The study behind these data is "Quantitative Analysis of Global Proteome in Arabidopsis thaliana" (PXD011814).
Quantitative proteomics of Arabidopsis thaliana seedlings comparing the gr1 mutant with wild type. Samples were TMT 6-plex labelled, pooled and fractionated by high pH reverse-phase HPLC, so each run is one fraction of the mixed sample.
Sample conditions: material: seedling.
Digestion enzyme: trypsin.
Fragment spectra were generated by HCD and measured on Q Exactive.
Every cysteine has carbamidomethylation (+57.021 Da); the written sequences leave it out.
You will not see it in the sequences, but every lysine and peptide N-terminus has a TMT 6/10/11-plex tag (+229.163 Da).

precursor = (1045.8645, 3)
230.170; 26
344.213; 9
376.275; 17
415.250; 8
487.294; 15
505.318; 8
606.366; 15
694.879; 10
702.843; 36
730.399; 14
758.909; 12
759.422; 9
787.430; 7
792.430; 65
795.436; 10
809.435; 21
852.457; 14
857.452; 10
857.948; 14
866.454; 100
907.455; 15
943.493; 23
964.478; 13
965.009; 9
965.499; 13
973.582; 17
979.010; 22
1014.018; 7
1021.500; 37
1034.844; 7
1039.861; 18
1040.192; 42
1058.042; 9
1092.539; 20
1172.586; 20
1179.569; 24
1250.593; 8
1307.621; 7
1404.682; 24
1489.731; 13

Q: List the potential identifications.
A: NAGGSKPSSGSAGTNPGASAGGN[+0.9840]GETEK
Confidence in the match: very high, 99%

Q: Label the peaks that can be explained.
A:
230.170 intact tag
344.213 b1+
376.275 y1+
415.250 b2+
487.294 b6++
505.318 y2+
606.366 y3+
694.879 b11++
702.843 y13++
730.399 b12++
758.909 b13++
792.430 y5+
809.435 b14++
857.452 b15-H2O++
857.948 b15-NH3++
866.454 b15++
907.455 y6+
943.493 b17++
964.478 y7+
973.582 b6+
979.010 b18++
1014.018 b19-NH3++
1021.500 y8+
1039.861 prec-H2O+++
1040.192 prec-NH3+++
1058.042 b20++
1092.539 y9+
1172.586 b23++
1179.569 y10+
1307.621 y12+
1404.682 y13+

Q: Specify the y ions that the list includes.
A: y1, y2, y3, y5, y6, y7, y8, y9, y10, y12 and y13.

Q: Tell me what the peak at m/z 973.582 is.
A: The peak at m/z 973.582 is b6+: the first 6 residues (NAGGSK), charge 1+.

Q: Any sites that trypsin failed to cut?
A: It has none.

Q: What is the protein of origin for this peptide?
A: Jacalin-related lectin 5 (JAL5, Q9ZU23), residues 195 to 222 (other genes whose proteins hold it: 2).